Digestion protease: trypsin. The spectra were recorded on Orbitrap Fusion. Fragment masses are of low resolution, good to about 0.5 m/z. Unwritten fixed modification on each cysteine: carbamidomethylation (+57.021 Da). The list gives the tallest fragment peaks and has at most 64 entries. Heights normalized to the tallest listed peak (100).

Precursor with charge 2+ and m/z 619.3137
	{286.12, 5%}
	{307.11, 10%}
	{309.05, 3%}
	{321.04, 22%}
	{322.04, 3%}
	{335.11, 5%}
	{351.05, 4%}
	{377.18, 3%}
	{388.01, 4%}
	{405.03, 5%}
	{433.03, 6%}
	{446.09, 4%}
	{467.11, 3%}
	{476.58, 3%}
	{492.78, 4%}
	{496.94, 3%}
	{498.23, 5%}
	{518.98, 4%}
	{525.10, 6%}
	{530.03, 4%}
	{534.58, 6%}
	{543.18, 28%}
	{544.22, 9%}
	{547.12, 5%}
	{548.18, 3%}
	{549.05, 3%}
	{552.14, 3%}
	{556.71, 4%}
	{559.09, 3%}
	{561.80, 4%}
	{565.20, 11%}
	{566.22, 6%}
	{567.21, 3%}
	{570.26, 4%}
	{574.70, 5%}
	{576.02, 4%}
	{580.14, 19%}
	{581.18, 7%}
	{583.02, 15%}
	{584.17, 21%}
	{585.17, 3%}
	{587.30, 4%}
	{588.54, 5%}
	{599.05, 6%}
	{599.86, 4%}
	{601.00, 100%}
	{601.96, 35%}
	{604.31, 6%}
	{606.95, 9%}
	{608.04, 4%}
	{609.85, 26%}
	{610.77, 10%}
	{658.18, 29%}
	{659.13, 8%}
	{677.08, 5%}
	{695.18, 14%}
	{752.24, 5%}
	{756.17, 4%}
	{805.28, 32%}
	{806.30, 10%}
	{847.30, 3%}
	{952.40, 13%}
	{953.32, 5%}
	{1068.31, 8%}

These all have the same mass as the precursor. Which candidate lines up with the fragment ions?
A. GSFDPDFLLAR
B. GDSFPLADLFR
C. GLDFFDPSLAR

Option C. Matched b and y ions stand at 1 for A, 1 for B and 11 for C.

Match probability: 0.99
Peak identities: b3 = 286.12, a4 = 405.03, b4 = 433.03, y4 = 446.09, y5 = 543.18, y5 isotope = 544.22, a5 = 552.14, b5 = 580.14, b5 isotope = 581.18, y6 = 658.18, y6 isotope = 659.13, b6-H2O = 677.08, b6 = 695.18, y7 = 805.28, y7 isotope = 806.30, y8 = 952.40, y8 isotope = 953.32